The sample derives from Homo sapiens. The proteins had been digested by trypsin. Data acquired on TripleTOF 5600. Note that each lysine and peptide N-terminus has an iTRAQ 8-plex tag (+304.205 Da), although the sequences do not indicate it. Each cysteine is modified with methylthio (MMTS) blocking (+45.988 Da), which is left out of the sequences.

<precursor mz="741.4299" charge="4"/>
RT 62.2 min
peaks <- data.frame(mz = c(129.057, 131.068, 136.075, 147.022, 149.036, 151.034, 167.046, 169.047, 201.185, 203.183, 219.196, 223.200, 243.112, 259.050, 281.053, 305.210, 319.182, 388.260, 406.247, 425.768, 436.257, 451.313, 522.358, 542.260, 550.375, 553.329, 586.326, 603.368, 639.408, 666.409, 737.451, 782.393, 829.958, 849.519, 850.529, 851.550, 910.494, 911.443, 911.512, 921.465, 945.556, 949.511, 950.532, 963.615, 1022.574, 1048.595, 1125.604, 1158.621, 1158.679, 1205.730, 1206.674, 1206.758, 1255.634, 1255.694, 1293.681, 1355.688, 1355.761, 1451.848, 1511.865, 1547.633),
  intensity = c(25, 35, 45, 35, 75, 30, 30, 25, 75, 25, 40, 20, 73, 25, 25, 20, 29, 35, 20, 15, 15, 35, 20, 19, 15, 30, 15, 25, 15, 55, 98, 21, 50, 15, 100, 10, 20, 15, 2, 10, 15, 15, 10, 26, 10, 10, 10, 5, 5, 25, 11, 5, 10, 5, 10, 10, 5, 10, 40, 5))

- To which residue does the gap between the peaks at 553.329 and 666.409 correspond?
  For a gap of 113.080, the match is leucine or isoleucine (L/I), with residue mass 113.084.

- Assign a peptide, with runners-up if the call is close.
  1. TFLALINQVFPAEEDSKK 99%

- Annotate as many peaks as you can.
  305.21 -> cleaved tag | 451.31 -> y1+ | 553.33 -> b2+ | 666.41 -> b3+ | 737.45 -> b4+ | 829.96 -> y9++ | 850.53 -> b5+ | 963.62 -> b6+ | 1048.60 -> y13-NH3++ | 1205.73 -> b8+ | 1451.85 -> b10+ | 1511.87 -> y8+

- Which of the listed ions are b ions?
  b2, b3, b4, b5, b6, b8 and b10.

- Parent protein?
  Unconventional myosin-VI (MYO6, Q9UM54), residues 40 to 57.